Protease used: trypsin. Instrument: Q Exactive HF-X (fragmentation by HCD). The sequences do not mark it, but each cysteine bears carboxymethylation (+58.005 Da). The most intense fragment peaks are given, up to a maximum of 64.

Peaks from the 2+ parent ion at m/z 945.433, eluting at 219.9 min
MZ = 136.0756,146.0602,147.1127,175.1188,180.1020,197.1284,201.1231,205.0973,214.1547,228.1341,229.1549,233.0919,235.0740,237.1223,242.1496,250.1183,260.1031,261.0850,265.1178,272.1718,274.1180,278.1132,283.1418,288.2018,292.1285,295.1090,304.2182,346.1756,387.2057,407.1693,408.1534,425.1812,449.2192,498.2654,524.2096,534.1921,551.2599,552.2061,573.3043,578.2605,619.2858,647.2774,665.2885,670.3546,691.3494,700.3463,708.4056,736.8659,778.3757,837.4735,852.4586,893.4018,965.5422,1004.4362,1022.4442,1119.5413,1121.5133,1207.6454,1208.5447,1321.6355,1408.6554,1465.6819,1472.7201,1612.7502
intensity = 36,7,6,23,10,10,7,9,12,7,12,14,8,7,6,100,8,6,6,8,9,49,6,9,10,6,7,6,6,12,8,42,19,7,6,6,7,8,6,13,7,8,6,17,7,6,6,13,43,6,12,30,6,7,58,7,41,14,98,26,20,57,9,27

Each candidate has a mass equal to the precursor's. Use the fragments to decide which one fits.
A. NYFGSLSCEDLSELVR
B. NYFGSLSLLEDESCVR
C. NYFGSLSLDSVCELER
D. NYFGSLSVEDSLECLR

The answer is D, NYFGSLSVEDSLECLR. Series b and y, matched ions: 9 for A, 9 for B, 10 for C and 16 for D.

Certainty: near certain, 99%
Peaks accounted for:
imm Y	136.0756
y_1	175.1188
internal SL	201.1231
internal FG	205.0973
a_2	250.1183
b_2-H2O	260.1031
b_2-NH3	261.0850
internal FGS-H2O	274.1180
b_2	278.1132
y_2	288.2018
internal FGS	292.1285
b_3-H2O	407.1693
b_3-NH3	408.1534
b_3	425.1812
y_3	449.2192
b_5-NH3	552.2061
y_4	578.2605
b_6-NH3	665.2885
y_5	691.3494
y_6	778.3757
y_7	893.4018
y_8-H2O	1004.4362
y_8	1022.4442
y_9	1121.5133
y_10	1208.5447
y_11	1321.6355
y_12	1408.6554
y_13	1465.6819
y_14	1612.7502